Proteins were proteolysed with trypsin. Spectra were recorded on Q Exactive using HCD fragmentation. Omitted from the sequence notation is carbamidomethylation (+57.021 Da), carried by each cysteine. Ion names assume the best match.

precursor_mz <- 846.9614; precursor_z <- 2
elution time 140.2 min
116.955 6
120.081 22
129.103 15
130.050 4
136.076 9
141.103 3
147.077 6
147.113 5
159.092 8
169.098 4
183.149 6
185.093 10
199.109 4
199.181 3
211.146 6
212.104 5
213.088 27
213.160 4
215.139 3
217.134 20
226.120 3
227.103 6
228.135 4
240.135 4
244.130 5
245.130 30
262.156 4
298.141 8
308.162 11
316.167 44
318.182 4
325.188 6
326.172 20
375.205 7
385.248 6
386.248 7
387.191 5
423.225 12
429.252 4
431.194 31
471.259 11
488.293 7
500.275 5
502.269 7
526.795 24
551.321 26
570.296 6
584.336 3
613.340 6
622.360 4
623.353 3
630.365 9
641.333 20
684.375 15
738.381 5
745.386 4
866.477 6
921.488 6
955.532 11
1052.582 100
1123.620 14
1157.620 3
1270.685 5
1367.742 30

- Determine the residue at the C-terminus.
  Leucine or isoleucine, written L/I.

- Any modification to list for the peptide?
  None to report.

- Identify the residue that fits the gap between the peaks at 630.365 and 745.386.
  A gap of 115.021 fits aspartate (D), residue mass 115.027.

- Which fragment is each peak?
  imm. F 120.081 | internal-AP-CO 141.103 | imm. W 159.092 | internal-AP 169.098 | internal-PL-CO 183.149 | a2 185.093 | internal-PL 211.146 | b2 213.088 | internal-PF-CO 217.134 | internal-DK 244.130 | internal-PF 245.130 | b3-H2O 308.162 | internal-PFA 316.167 | y2 318.182 | b3 326.172 | b4 423.225 | internal-LPFA 429.252 | y4 502.269 | y9^2 526.795 | internal-PPLDK 551.321 | b5 570.296 | y5-NH3 613.340 | internal-PLPFAP 623.353 | y5 630.365 | b6 641.333 | y12^2 684.375 | b7 738.381 | y6 745.386 | y8 955.532 | y9 1052.582 | y10 1123.620 | y11 1270.685 | y12 1367.742

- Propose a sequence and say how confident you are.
  #1 DPLPFAPPLDKPSWL (0.99)

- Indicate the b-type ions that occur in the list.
  b2, b3, b4, b5, b6 and b7.